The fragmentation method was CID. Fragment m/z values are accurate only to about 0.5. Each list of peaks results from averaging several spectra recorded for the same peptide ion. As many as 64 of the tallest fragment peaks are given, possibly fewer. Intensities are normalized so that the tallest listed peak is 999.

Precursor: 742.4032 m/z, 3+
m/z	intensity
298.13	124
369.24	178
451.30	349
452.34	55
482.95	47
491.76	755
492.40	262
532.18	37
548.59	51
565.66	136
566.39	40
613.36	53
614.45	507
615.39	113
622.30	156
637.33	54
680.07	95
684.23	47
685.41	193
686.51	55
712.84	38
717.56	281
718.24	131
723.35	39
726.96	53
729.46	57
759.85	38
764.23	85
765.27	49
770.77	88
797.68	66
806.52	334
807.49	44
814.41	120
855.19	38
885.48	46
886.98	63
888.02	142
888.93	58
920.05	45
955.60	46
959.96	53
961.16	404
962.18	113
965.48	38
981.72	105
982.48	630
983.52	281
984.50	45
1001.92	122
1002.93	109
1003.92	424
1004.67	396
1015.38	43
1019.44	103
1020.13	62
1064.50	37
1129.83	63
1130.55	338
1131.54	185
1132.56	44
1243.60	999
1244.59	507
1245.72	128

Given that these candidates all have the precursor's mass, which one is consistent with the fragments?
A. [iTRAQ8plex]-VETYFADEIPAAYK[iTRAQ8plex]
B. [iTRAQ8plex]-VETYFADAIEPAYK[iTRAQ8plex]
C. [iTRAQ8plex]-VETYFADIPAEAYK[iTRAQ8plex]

C, i.e. [iTRAQ8plex]-VETYFADIPAEAYK[iTRAQ8plex]. Matched b and y ions by option: 7 for A, 7 for B and 12 for C.

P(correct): 99%
What each peak is: y1 451.30, y1 13C 452.34, y6^2 491.76, y7^2 548.59, b7^2 565.66, b8-H2O^2 613.36, y2 614.45, y2 13C 615.39, b8^2 622.30, y3 685.41, y3 13C 686.51, b11^2 770.77, b12^2 806.52, y4 814.41, y5 885.48, b13^2 888.02, y6-NH3 965.48, y6 982.48, y6 13C 983.52, b6 1015.38, b7 1130.55, b7 13C 1131.54, b8 1243.60, b8 13C 1244.59